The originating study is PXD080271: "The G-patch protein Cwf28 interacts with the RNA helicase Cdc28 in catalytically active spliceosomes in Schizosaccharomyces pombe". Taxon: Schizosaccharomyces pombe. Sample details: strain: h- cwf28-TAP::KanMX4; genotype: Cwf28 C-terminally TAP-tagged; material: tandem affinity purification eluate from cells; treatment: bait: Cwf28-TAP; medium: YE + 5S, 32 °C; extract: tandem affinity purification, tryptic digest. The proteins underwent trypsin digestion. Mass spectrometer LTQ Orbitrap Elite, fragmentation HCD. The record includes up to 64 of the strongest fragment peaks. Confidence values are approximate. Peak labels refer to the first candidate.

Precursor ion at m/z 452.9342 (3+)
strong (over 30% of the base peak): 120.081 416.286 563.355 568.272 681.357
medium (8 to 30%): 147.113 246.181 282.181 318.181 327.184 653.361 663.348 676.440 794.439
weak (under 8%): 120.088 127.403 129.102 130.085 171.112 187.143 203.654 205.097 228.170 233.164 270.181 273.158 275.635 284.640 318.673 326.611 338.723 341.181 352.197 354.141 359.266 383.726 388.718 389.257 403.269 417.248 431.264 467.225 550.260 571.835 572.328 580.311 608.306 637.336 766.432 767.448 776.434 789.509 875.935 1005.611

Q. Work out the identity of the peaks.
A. [(147.113, "y1 +K"), (246.181, "y2 +V"), (359.266, "y3 +L"), (416.286, "y4 +G"), (563.355, "y5 +F"), (282.181, "y5^2+"), (676.440, "y6 +L"), (338.723, "y6^2+"), (571.835, "y10^2+"), (352.197, "b3 +TLH"), (568.272, "b5 +TD"), (284.640, "b5^2+"), (681.357, "b6 +I"), (341.181, "b6^2+"), (794.439, "b7 +L"), (129.102, "y1-18"), (130.085, "y1-17"), (228.170, "y2-18"), (550.260, "b5-18"), (275.635, "b5-18^2+"), (663.348, "b6-18"), (776.434, "b7-18"), (388.718, "b7-18^2+"), (187.143, "a2"), (653.361, "a6"), (171.112, "GL internal"), (205.097, "FG internal"), (270.181, "GLV internal"), (318.181, "LFG internal"), (354.141, "HTD internal"), (417.248, "FGLV internal"), (431.264, "ILFG internal"), (467.225, "LHTD internal"), (120.081, "imm F")]

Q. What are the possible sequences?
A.
  TLHTDILFGLVK (0.99)

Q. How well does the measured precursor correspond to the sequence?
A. Compared with the calculated m/z (452.9344), the error amounts to -0.4 ppm.

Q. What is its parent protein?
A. Pre-mRNA-splicing factor ATP-dependent RNA helicase-like protein cdc28 (cdc28, Q10752), residues 545 to 556.

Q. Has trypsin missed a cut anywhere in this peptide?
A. No.